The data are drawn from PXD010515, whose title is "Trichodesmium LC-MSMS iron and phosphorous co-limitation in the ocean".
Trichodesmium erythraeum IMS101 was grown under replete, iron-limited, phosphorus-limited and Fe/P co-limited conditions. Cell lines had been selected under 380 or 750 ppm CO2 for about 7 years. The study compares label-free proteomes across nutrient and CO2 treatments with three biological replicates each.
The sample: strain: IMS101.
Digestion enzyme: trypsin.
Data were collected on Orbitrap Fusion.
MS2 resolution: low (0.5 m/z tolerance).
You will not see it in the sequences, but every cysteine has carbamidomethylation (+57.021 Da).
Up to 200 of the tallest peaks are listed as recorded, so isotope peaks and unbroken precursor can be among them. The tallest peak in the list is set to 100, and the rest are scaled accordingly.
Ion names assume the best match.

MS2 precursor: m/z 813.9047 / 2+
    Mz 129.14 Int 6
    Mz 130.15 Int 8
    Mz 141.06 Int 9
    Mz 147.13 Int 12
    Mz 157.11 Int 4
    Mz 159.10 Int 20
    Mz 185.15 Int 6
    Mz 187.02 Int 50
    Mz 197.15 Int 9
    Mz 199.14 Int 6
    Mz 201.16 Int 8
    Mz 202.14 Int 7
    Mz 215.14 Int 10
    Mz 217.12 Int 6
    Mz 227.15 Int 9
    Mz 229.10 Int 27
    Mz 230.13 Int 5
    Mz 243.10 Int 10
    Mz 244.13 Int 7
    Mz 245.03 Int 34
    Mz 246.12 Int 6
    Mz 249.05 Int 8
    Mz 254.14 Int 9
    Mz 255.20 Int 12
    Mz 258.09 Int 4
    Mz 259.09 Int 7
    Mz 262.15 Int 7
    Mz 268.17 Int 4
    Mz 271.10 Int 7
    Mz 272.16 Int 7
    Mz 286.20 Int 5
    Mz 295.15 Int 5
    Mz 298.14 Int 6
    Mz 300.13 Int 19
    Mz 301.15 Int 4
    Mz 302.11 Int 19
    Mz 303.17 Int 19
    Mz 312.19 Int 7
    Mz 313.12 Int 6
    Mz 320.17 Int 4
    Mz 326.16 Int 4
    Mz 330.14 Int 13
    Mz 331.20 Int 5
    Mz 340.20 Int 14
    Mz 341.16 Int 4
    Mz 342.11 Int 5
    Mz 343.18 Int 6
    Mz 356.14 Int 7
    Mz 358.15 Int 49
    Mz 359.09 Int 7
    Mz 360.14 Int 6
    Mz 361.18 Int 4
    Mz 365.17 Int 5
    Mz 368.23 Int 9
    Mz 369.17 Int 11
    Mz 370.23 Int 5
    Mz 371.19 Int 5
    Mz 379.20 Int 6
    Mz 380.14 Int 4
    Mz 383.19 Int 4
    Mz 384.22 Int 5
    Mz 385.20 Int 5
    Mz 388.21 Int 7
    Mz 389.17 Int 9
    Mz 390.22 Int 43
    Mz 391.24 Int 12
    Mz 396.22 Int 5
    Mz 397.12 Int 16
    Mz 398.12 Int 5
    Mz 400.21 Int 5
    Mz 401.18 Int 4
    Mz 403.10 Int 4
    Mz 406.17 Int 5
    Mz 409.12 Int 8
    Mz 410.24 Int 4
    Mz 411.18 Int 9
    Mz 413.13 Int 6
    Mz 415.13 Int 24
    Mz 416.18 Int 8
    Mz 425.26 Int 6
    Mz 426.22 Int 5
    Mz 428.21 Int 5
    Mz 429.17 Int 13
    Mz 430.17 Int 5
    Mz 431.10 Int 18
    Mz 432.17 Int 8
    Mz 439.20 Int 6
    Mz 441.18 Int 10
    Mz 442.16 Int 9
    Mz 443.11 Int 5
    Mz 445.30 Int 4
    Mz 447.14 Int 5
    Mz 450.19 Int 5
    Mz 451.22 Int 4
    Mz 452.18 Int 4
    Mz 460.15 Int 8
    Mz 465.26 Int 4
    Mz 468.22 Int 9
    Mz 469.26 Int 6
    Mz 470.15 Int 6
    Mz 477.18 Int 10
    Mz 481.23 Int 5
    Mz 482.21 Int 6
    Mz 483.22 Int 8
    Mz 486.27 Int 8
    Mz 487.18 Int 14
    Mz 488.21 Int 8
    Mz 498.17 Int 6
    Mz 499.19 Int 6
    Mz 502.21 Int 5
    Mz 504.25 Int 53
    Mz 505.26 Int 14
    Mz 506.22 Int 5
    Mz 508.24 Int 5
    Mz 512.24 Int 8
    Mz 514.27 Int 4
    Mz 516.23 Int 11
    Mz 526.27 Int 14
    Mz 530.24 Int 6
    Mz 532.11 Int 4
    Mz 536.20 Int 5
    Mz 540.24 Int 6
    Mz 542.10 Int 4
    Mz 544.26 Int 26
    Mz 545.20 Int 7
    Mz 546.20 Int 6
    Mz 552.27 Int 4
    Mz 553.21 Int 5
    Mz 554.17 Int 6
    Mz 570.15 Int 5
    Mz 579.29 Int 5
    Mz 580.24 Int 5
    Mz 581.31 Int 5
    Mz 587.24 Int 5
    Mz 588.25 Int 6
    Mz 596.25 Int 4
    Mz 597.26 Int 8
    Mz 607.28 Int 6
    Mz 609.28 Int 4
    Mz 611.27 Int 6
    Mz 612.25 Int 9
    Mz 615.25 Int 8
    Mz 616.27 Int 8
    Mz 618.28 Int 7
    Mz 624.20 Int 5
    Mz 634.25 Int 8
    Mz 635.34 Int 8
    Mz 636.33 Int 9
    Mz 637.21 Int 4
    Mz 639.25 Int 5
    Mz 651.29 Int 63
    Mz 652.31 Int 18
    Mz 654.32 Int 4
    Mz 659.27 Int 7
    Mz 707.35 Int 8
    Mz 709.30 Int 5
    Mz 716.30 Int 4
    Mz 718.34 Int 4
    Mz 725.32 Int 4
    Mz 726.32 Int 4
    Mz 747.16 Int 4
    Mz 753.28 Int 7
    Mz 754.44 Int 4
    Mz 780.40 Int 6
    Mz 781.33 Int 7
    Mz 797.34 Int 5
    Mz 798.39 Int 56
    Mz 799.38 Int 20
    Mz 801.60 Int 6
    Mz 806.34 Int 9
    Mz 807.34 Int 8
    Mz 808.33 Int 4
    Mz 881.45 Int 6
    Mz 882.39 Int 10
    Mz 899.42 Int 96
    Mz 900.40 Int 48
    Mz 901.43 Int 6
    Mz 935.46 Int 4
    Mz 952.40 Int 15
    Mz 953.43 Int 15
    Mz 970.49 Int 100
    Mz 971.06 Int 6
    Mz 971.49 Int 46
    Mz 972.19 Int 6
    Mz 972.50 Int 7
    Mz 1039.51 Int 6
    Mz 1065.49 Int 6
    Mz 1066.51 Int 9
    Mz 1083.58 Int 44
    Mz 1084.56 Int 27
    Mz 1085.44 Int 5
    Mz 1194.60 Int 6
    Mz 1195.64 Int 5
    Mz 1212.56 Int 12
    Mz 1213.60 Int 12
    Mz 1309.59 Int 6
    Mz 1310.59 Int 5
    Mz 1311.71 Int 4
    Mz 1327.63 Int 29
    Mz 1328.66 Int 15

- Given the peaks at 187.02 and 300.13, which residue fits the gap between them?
  The gap amounts to 113.11; the matching residue is leucine or isoleucine (L/I) at residue mass 113.08.

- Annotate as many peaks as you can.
  m/z 147.13: y(1)
m/z 159.10: a(2)
m/z 187.02: b(2)
m/z 229.10: y(2)-NH3
m/z 272.16: a(3)
m/z 300.13: b(3)
m/z 303.17: y(3)
m/z 390.22: y(4)
m/z 391.24: y(4) isotope
m/z 397.12: b(4)-H2O
m/z 398.12: b(4)-H2O isotope
m/z 415.13: b(4)
m/z 416.18: b(4) isotope
m/z 487.18: y(5)-NH3
m/z 504.25: y(5)
m/z 505.26: y(5) isotope
m/z 516.23: a(5)
m/z 526.27: b(5)-H2O
m/z 544.26: b(5)
m/z 545.20: b(5) isotope
m/z 634.25: y(6)-NH3
m/z 639.25: b(6)-H2O
m/z 651.29: y(6)
m/z 652.31: y(6) isotope
m/z 780.40: y(7)-H2O
m/z 781.33: y(7)-NH3
m/z 798.39: y(7)
m/z 799.38: y(7) isotope
m/z 881.45: y(8)-H2O
m/z 882.39: y(8)-NH3
m/z 899.42: y(8)
m/z 900.40: y(8) isotope
m/z 953.43: y(9)-NH3
m/z 970.49: y(9)
m/z 1066.51: y(10)-NH3
m/z 1083.58: y(10)
m/z 1084.56: y(10) isotope
m/z 1194.60: y(11)-H2O
m/z 1212.56: y(11)
m/z 1309.59: y(12)-H2O
m/z 1327.63: y(12)
m/z 1328.66: y(12) isotope

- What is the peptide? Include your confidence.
  GEIDELATFFNSGVK
How sure: 99%

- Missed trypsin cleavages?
  The peptide contains none.